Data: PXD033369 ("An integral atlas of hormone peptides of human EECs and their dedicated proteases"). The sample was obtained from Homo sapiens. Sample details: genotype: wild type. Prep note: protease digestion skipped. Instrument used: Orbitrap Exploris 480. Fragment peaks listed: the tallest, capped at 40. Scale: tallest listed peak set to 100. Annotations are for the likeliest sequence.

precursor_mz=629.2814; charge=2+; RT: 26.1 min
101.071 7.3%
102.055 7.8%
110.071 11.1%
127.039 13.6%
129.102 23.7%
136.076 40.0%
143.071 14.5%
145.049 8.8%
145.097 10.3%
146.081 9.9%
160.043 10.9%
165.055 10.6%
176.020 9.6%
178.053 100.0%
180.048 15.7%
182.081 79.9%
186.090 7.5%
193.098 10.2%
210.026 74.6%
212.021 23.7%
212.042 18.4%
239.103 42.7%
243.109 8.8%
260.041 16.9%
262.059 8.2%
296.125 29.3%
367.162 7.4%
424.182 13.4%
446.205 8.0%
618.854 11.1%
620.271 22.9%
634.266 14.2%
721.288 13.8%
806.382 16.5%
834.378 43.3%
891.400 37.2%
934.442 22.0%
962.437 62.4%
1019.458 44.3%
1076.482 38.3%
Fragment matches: 182.081 (y1), 239.103 (y2), 296.125 (y3), 367.162 (y4), 424.182 (y5), 634.266 (b5), 721.288 (b6), 834.378 (b7), 891.400 (b8), 446.205 (b8++), 962.437 (b9), 1019.458 (b10), 1076.482 (b11), 806.382 (a7), 934.442 (a9), 620.271 (parent-H2O++), 243.109 (GAGG internal), 102.055 (imm E), 136.076 (imm Y)
Plausible peptides:
#1 SRTC[Carbamidomethyl]ESLGAGGY (0.99)
Modifications: carbamidomethylation on C4; Chemical formula: C50H80N16O20S; Error: +2.1 ppm; Share of listed intensity explained: 57%; Source protein: Basement membrane-specific heparan sulfate proteoglycan core protein (HSPG2, P98160); Position in protein: 1625-1636; Observed mass: 1256.548 Da